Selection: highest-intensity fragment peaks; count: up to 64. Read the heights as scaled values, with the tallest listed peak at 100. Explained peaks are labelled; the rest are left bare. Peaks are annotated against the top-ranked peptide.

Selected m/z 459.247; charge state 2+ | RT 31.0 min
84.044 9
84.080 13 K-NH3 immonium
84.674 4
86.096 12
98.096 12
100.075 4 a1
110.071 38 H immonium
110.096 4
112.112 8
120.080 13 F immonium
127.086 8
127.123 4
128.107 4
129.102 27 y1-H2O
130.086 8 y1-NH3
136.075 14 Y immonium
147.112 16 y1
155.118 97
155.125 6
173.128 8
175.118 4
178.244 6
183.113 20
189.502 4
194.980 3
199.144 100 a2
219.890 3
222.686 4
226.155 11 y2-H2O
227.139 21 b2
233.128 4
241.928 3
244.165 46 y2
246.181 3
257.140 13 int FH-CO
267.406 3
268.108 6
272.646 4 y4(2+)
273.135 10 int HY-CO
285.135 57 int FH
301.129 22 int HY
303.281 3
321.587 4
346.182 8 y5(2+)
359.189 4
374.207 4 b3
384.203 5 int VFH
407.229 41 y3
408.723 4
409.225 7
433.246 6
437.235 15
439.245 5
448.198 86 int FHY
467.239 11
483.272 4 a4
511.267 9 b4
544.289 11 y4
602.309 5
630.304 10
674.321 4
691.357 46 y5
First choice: (+26)-TVFHYPK - 0.45
Observed mass: 916.479 Da

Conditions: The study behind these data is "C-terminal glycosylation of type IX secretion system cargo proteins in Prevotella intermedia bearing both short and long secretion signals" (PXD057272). Sample source (organism): Prevotella intermedia ATCC 25611 = DSM 20706. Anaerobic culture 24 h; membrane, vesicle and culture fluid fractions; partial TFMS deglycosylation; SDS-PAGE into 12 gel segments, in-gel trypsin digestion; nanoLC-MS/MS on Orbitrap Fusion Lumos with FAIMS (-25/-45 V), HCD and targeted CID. Experimental condition: strain: ATCC 25611; medium: brain-heart infusion and tryptic soy broth with hemin, vitamin K and cysteine; time: 24 h growth. Digested with trypsin. Instrument = Orbitrap Fusion Lumos.